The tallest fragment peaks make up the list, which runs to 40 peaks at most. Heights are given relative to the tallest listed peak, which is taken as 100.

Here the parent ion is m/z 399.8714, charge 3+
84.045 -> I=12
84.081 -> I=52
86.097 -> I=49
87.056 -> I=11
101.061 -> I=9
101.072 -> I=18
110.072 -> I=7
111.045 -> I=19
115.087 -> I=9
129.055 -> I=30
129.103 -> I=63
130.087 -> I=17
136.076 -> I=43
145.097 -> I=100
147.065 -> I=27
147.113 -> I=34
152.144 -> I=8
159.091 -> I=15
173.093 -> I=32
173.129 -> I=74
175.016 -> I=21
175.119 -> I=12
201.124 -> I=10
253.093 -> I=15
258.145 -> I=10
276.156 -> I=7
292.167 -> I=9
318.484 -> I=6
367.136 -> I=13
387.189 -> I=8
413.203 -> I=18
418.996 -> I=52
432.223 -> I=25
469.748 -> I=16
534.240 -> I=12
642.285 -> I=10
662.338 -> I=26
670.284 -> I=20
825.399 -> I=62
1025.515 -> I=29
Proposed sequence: TASIYKEEEK, 99%
Modifications: none
Molecular formula: C52H84N12O20
Monoisotopic mass: 1196.5925 Da
Mass error: -0.1 ppm
Matched intensity: 68%
Bonds covered: 7 of 9
Order not shown by the fragments: T1-A2
What each peak is: imm. E-H2O (84.045), imm. K-NH3 (84.081), imm. L/I (86.097), y1-H2O (129.103), y1-NH3 (130.087), imm. Y (136.076), a2 (145.097), y1 (147.113), b2 (173.093), int(SI-CO) (173.129), int(SI) (201.124), y2-H2O (258.145), y2 (276.156), int(YK) (292.167), y3-H2O (387.189), y6(2+) (413.203), y7(2+) (469.748), y4 (534.240), y5 (662.338), y6 (825.399), y8 (1025.515)

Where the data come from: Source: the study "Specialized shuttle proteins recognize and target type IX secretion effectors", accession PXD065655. Biological source: Flavobacterium johnsoniae. Digestion: trypsin. Note that the instrument was Q Exactive Plus. The peak lists were processed by MaxQuant, which moves fragments of known charge to their 1+ m/z.